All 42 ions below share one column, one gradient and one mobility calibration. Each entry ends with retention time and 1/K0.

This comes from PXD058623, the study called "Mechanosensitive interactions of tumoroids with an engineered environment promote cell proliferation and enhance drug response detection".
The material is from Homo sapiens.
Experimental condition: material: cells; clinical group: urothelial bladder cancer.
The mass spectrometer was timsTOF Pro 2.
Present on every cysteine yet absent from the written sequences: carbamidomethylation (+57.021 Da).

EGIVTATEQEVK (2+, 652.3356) RT 19.2 min; 1/K0 = 0.900
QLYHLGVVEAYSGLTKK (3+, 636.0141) RT 28.2 min; 1/K0 = 0.900
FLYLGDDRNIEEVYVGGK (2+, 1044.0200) RT 33.4 min; 1/K0 = 1.214
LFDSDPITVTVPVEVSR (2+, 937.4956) RT 36.9 min; 1/K0 = 1.107
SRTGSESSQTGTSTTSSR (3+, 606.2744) RT 4.7 min; 1/K0 = 0.761
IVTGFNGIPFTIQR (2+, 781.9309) RT 37.3 min; 1/K0 = 1.000
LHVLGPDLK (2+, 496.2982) RT 19.9 min; 1/K0 = 0.827
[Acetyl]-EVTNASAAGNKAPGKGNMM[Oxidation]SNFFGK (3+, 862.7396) RT 24.0 min; 1/K0 = 1.043
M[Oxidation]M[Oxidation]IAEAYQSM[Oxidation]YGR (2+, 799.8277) RT 16.6 min; 1/K0 = 0.979
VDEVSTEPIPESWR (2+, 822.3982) RT 28.8 min; 1/K0 = 1.013
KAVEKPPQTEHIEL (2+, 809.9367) RT 15.8 min; 1/K0 = 1.011
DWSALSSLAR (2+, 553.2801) RT 34.4 min; 1/K0 = 0.842
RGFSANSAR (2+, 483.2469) RT 6.2 min; 1/K0 = 0.785
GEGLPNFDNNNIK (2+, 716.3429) RT 24.5 min; 1/K0 = 0.933
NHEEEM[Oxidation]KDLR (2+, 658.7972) RT 5.2 min; 1/K0 = 0.929
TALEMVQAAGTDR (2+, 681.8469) RT 23.0 min; 1/K0 = 0.924
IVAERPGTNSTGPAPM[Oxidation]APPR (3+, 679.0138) RT 12.1 min; 1/K0 = 0.824
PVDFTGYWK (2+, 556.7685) RT 31.8 min; 1/K0 = 0.842
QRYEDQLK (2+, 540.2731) RT 8.2 min; 1/K0 = 0.841
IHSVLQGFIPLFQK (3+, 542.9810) RT 39.8 min; 1/K0 = 0.830
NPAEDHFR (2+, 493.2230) RT 8.1 min; 1/K0 = 0.779
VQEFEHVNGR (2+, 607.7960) RT 10.0 min; 1/K0 = 0.867
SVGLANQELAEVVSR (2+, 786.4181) RT 31.7 min; 1/K0 = 1.021
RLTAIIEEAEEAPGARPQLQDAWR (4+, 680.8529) RT 32.6 min; 1/K0 = 0.938
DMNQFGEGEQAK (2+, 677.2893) RT 13.9 min; 1/K0 = 0.912
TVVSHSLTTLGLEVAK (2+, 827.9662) RT 29.7 min; 1/K0 = 1.093
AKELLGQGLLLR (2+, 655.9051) RT 30.1 min; 1/K0 = 0.955
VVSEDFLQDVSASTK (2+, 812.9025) RT 32.2 min; 1/K0 = 1.068
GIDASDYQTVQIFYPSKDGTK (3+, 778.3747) RT 31.0 min; 1/K0 = 0.991
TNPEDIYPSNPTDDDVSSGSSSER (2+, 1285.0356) RT 20.2 min; 1/K0 = 1.223
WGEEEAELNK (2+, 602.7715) RT 16.8 min; 1/K0 = 0.869
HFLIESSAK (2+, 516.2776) RT 15.0 min; 1/K0 = 0.837
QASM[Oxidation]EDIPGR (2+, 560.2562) RT 9.9 min; 1/K0 = 0.816
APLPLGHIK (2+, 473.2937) RT 18.1 min; 1/K0 = 0.783
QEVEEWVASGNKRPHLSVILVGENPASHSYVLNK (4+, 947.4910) RT 31.1 min; 1/K0 = 1.121
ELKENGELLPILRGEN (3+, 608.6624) RT 32.2 min; 1/K0 = 0.803
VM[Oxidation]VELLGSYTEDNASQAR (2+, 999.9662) RT 29.9 min; 1/K0 = 1.132
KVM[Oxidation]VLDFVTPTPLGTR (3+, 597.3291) RT 33.7 min; 1/K0 = 0.823
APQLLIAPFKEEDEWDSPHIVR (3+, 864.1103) RT 34.6 min; 1/K0 = 1.045
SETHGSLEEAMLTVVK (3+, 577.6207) RT 32.4 min; 1/K0 = 0.835
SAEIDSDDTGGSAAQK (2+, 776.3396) RT 8.0 min; 1/K0 = 0.955
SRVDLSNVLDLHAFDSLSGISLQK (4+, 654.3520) RT 40.6 min; 1/K0 = 0.907